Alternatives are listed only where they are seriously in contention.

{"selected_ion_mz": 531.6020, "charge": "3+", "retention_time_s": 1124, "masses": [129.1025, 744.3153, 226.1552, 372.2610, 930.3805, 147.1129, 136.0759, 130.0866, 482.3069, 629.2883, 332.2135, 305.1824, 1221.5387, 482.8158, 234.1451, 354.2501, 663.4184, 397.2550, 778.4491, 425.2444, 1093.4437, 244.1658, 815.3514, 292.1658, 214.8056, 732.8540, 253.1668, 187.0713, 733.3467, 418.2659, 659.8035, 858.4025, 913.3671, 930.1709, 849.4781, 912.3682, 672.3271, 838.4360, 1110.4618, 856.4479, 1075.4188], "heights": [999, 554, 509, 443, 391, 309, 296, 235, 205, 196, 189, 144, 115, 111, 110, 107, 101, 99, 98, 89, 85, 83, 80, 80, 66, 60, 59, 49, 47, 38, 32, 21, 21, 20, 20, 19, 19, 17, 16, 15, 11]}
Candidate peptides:
  LRDEDDADYKPKK 0.99
Monoisotopic mass: 1591.7842 Da; Error: -0.0 ppm; Matched intensity: 82%; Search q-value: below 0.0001; Protein's organism: Mus musculus
What each peak is: 147.11: y1 | 372.26: y3 | 663.42: y5 | 332.21: y5(2+) | 778.45: y6 | 849.48: y7 | 425.24: y7(2+) | 629.29: b5 | 744.32: b6 | 815.35: b7 | 930.38: b8 | 1093.44: b9 | 1221.54: b10 | 659.80: b11(2+) | 129.10: y1-18 | 130.09: y1-17 | 354.25: y3-18 | 253.17: b2-17 | 912.37: b8-18 | 187.07: internal DA | 226.16: internal KP | 292.17: internal YK | 136.08: immonium Y | 913.37: b8-18+i

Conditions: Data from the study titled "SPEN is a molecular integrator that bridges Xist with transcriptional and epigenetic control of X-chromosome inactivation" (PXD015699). The origin of the sample is Mus musculus. Recorded for this sample: material: nuclear extract; extract: GFP-trap immunoprecipitate. Digestion: trypsin. Setup: Q Exactive HF-X, HCD.